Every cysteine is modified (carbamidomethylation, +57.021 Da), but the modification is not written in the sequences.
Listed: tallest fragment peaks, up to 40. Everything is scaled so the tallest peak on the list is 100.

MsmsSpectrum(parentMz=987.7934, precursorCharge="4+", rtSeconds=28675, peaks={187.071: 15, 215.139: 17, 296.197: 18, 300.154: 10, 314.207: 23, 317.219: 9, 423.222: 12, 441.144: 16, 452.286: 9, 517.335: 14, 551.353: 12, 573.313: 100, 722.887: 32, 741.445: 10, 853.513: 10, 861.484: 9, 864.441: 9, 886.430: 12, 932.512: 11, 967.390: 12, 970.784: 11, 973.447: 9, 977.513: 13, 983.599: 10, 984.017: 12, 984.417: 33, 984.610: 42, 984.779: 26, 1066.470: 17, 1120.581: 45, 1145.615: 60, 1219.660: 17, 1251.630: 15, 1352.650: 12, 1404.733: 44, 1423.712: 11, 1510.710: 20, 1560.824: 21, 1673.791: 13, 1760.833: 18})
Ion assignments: 317.219 is y3+ | 517.335 is y5+ | 861.484 is y8+ | 932.512 is y9+ | 1120.581 is y11+ | 1219.660 is y12+ | 1404.733 is y14+ | 1560.824 is y16+ | 300.154 is b2+ | 1251.630 is b11+ | 1423.712 is b13+ | 296.197 is internal-ITV-H2O | 314.207 is internal-ITV
Assignment: [Acetyl]-EKLIAPVAEEEATVPNNKITVVGVGQVGMACAISILGK (confidence 85%) or other (confidence 15%)
Error: +8.4 ppm | Matched intensity: 31% | Source protein: L-lactate dehydrogenase B chain (LDHB, P07195) | Organism: Homo sapiens | Order taken from the database: E1-K2, L3-E11, A12-T13, V14-V22, G23-V24, G25-Q26, G28-M29, C31-I33, S34-I35, L36-K38

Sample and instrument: The sample analysed here came from Homo sapiens. Sample conditions: material: cell lysate tryptic digest; method: 1D RP UHPLC-MS/MS, 600 min gradient. The enzyme used for digestion was trypsin. Fragmented by HCD.